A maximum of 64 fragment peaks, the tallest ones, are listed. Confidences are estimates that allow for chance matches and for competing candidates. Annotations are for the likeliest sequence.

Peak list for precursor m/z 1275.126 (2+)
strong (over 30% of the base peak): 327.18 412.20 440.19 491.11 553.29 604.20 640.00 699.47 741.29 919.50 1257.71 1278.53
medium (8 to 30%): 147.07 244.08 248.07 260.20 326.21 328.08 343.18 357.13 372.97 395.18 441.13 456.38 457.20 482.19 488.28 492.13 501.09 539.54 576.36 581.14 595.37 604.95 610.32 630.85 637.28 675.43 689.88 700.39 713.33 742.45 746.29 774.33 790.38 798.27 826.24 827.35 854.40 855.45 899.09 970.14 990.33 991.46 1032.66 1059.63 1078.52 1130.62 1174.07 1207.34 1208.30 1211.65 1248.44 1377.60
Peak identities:
147.07,y1
248.07,b2
260.20,y2
488.28,y4
491.11,b4
492.13,b4 13C
604.20,b5
640.00,b11^2
699.47,y6
700.39,y6 13C
713.33,a6
741.29,b6
742.45,b6 13C
854.40,b7
991.46,b8
1059.63,y9
1078.52,b9
1278.53,b11
1377.60,b12
Assignment: SC(cam)ENIHLHSEAVLC(cam)TVPNDLLK - 0.99
Mods: carbamidomethylation on C2 and carbamidomethylation on C14
Calculated mass: 2548.2414 Da
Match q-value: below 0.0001
Organism: Homo sapiens

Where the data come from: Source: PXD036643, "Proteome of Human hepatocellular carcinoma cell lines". Sample: Homo sapiens. Conditions of this sample: run type: fraction series; strain: HCCLM3; material: cultured cells; health: hepatocellular carcinoma; medium: DMEM with 10% fetal bovine serum; extract: whole-cell lysate tryptic peptides, high-pH reversed-phase fractionated; fraction: 5. Proteins were cut into peptides with trypsin. Which instrument and fragmentation? Q Exactive HF and HCD. Fragment m/z values are accurate only to about 0.5.